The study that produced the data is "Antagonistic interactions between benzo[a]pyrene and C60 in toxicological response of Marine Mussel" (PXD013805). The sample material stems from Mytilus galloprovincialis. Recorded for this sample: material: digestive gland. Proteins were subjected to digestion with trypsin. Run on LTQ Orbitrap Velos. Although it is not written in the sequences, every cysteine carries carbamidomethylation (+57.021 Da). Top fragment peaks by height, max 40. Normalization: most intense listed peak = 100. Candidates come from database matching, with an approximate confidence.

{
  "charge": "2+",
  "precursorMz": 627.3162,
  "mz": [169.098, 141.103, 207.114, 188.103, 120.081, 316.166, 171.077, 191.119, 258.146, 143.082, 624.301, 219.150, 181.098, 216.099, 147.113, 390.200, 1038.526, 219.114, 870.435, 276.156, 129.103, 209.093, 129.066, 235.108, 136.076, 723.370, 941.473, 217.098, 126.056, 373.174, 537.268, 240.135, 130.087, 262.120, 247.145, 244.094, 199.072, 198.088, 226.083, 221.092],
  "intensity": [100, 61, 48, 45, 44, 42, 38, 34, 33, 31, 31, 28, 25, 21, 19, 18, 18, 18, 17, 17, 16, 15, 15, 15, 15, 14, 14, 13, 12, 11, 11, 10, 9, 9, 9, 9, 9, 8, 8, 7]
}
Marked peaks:
- 147.113: y1 +K
- 276.156: y2 +E
- 390.200: y3 +N
- 537.268: y4 +F
- 624.301: y5 +S
- 723.370: y6 +V
- 870.435: y7 +F
- 941.473: y8 +A
- 1038.526: y9 +P
- 216.099: b2 +NT
- 129.103: y1-H2O
- 130.087: y1-NH3
- 258.146: y2-H2O
- 373.174: y3-NH3
- 198.088: b2-H2O
- 199.072: b2-NH3
- 188.103: a2
- 316.166: PAF internal
- 120.081: Imm-F
Top hit: NTPAFVSFNEK [99%]
Precursor error: +7.2 ppm
Bonds covered: 9 of 10
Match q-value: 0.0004
Residues whose order the peaks leave open: N1-T2